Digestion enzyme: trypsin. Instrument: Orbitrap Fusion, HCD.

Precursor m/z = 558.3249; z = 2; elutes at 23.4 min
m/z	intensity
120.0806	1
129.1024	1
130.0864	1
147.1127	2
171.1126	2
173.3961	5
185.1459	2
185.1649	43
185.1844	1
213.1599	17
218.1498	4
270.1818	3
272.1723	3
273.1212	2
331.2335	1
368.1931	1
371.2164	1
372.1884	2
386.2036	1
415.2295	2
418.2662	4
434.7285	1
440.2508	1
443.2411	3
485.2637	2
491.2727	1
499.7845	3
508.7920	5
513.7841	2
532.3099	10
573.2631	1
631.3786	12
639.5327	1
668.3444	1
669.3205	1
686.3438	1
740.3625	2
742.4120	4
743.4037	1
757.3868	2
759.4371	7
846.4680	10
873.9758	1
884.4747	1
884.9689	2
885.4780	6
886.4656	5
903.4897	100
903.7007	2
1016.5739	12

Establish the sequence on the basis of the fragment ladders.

The 2+ precursor at m/z 558.3249 corresponds to a neutral mass of 1114.635 Da.

Series: y; read from: C-terminus; start: water plus a proton (19.018):
y1 147.1127: +128.0949 = K
y2 218.1498: +71.0371 = A
y3 331.2335: +113.0837 = L/I
y4 418.2662: +87.0327 = S
y5 532.3099: +114.0437 = N
y6 631.3786: +99.0687 = V
y7 759.4371: +128.0585 = Q
y8 846.4680: +87.0309 = S
y9 903.4897: +57.0217 = G
y10 1016.5739: +113.0842 = L/I
Intact peptide (MH+) less the final y ion: 99.07 = V

We read the b series from the N-terminus, starting from a proton (1.007):
b2 213.1599: +212.1526 = tentatively L/I + V, order unknown
b3 270.1818: +57.0219 = G

Match = VLGSQVNSLAK, mass (calc.) = 1114.635 Da. Note that the steps do not separate L from I.

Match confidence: 0.99
Ion assignments:
* 129.1024 = y1-H2O
* 130.0864 = y1-NH3
* 147.1127 = y1
* 171.1126 = int LG
* 185.1649 = a2
* 213.1599 = b2
* 218.1498 = y2
* 270.1818 = b3
* 273.1212 = int GSQ
* 331.2335 = y3
* 371.2164 = y7-H2O++
* 372.1884 = int GSQV
* 386.2036 = int LGSQ
* 418.2662 = y4
* 443.2411 = y9-H2O++
* 499.7845 = y10-H2O++
* 508.7920 = y10++
* 532.3099 = y5
* 631.3786 = y6
* 742.4120 = y7-NH3
* 759.4371 = y7
* 846.4680 = y8
* 885.4780 = y9-H2O
* 886.4656 = y9-NH3
* 903.4897 = y9
* 1016.5739 = y10